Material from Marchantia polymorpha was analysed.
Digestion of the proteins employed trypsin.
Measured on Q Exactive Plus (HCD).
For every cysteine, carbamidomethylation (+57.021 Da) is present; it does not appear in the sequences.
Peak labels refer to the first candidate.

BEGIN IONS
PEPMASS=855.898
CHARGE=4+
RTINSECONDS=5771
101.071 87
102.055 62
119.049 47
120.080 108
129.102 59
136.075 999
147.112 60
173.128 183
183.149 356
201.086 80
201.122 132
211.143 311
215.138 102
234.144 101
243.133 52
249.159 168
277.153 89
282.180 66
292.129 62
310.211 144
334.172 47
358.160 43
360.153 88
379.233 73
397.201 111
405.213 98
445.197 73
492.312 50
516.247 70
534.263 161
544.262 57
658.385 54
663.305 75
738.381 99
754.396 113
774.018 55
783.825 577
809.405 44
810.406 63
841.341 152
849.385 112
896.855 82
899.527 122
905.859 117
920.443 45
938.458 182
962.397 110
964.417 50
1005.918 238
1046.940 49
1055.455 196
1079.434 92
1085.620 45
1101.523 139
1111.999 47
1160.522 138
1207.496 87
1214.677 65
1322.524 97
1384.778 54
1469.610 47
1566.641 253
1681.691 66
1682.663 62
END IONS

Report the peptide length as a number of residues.
A total of 28 residues.

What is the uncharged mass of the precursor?
Neutral mass = 4 × (m/z − 1.00728) = 3419.563 Da.

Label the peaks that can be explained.
mz,ion
147.112,y1 +K
234.144,y2 +S
397.201,y3 +Y
534.263,y4 +H
663.305,y5 +E
849.385,y6 +W
964.417,y7 +D
1079.434,y8 +D
1207.496,y9 +Q
1322.524,y10 +D
1469.610,y11 +F
1566.641,y12 +P
783.825,y12++
1681.691,y13 +D
841.341,y13++
905.859,y14++ +E
962.397,y15++ +I
1005.918,y16++ +S
1055.455,y17++ +V
1111.999,y18++ +I
1160.522,y19++ +P
774.018,y19+++
277.153,b2 +LY
405.213,b3 +Q
738.381,b6 +SFV
809.405,b7 +A
938.458,b8 +E
1101.523,b9 +Y
129.102,y1-H2O
516.247,y4-H2O
896.855,y14-H2O++
1046.940,y17-NH3++
920.443,b8-H2O
249.159,a2
173.128,int SI-CO
183.149,int PI-CO
201.086,int AE
201.122,int SI
211.143,int PI
215.138,int IE-CO
243.133,int IE
292.129,int YQ
310.211,int PIV
334.172,int SFV
358.160,int IED
360.153,int DPF
101.071,imm(Q)
102.055,imm(E)
120.080,imm(F)
136.075,imm(Y)

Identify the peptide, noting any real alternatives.
LYQSFVAEYPIVSIEDPFDQDDWEHYSK
Conf.: 99%

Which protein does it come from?
phosphopyruvate hydratase (AXG93_1783s1050, A0A176VF03), residues 466 to 493.